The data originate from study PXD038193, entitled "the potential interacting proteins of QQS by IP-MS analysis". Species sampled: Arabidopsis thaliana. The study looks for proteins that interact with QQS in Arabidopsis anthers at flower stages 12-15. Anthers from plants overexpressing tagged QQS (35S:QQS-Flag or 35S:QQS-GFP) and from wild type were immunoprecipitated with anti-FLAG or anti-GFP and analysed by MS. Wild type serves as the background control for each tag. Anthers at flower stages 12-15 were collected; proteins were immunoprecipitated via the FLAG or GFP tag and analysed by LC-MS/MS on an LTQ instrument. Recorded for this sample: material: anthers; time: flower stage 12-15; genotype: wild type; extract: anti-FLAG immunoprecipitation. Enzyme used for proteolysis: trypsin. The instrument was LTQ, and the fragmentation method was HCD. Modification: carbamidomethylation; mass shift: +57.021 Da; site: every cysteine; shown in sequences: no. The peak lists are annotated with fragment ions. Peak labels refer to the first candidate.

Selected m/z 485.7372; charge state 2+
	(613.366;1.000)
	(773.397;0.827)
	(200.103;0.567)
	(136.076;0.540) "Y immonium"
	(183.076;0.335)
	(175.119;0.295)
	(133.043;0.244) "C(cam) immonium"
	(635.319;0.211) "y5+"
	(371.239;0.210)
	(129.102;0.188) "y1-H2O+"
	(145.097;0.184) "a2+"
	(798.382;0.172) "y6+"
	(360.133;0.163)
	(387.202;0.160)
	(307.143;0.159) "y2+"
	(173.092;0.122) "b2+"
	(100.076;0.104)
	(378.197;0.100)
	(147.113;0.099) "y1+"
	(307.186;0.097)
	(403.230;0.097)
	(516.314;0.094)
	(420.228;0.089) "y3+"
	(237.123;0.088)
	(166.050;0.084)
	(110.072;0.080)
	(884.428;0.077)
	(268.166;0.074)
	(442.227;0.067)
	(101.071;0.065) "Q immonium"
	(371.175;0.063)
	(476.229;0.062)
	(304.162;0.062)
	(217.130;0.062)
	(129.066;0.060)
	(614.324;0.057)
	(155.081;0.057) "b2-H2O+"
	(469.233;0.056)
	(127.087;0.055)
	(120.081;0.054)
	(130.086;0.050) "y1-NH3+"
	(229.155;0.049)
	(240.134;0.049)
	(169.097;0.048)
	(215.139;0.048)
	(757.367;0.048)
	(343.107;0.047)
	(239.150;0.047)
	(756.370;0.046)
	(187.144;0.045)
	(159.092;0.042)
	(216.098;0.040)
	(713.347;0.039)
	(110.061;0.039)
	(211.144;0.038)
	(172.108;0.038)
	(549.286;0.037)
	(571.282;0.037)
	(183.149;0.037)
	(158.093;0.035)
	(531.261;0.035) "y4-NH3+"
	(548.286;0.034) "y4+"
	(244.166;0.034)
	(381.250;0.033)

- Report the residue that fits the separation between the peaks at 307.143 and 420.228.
  The difference is 113.085, which corresponds to leucine or isoleucine (L/I), residue mass 113.084.

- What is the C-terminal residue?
  Lysine [K].

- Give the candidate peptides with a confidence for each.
  1. ATYSQLCK [0.99]

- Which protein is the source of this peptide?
  Serine/threonine-protein phosphatase 2A 65 kDa regulatory subunit A alpha isoform (PP2AA1, Q38845), residues 166 to 173.